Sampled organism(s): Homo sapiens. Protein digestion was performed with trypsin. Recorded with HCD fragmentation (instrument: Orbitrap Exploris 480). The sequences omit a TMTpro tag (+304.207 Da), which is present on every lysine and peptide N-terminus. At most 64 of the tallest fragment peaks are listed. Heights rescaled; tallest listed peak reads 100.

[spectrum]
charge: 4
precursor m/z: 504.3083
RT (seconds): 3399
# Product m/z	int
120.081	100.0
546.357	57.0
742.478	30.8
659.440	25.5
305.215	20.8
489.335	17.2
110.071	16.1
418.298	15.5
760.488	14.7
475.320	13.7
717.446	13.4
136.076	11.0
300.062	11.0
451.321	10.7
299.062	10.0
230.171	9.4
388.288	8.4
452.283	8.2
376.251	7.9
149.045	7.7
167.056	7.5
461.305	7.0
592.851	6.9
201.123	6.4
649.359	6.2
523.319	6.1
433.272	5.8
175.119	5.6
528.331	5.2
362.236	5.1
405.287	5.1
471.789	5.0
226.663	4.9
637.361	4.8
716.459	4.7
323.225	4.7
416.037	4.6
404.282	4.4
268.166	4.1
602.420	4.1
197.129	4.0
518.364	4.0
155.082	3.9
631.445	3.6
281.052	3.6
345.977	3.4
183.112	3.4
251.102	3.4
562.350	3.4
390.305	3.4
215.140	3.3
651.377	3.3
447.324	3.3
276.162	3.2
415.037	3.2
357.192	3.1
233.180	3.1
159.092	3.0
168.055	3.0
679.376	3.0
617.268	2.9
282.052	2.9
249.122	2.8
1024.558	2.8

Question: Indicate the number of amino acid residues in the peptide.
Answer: Length: 12 residues.

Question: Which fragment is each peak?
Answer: 451.321 [y1], 471.789 [y5^2], 528.331 [y6^2], 592.851 [y7^2], 418.298 [b1], 489.335 [b2], 602.420 [b3], 717.446 [b4], 390.305 [a1], 136.076 [immonium Y], 305.215 [cleaved tag]

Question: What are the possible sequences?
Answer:
  LALDIEIATYRK (high)

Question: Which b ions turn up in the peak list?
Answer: b1, b2, b3 and b4.

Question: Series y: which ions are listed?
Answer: y1, y5, y6 and y7.